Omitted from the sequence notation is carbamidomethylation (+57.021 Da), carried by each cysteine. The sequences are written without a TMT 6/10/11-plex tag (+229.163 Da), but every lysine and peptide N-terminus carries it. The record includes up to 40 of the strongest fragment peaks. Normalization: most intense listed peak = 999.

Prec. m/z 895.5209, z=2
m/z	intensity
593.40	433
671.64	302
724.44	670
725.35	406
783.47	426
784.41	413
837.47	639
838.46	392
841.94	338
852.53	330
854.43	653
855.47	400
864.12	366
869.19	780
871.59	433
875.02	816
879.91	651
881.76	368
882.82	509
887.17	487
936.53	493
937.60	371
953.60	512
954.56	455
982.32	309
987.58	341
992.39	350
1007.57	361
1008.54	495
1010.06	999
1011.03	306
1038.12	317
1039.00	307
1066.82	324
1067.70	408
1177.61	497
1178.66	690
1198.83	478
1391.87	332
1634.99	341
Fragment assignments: y_3 +GCK = 593.40; y_4 +M = 724.44; y_5 +I = 837.47; y_6 +V = 936.53; y_7 +A = 1007.57; y_9 +GL = 1177.61; b_7 = 783.47; b_9 +AV = 953.60; b_10 +I = 1066.82; y_4 isotope = 725.35; y_5 isotope = 838.46; y_6 isotope = 937.60
Candidate: GLGGVGLAVIMGCK
Certainty: 90%
Modifications: only the fixed ones | Formula: C73[13C]8H142N18[15N]2O20S2 | Calculated monoisotopic mass: 1789.0360 Da | Intensity explained: 30% | Bond coverage: 6 of 13 | Neutral mass: 1789.027 Da | Residues whose order the peaks leave open: G1-V5, G6-L7, G12-K14

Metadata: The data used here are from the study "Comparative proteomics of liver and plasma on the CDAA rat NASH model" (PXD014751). The sample was obtained from Rattus norvegicus. Sample details: strain: Han Wistar (RjHan:WI); time: 12 weeks on diet; diet: CDAA and CSAA animals mixed in one TMT plex. Proteins were subjected to digestion with trypsin. Fragmentation: CID; instrument: Orbitrap Fusion Lumos. Fragments were measured at unit resolution, so match them within 0.5 m/z.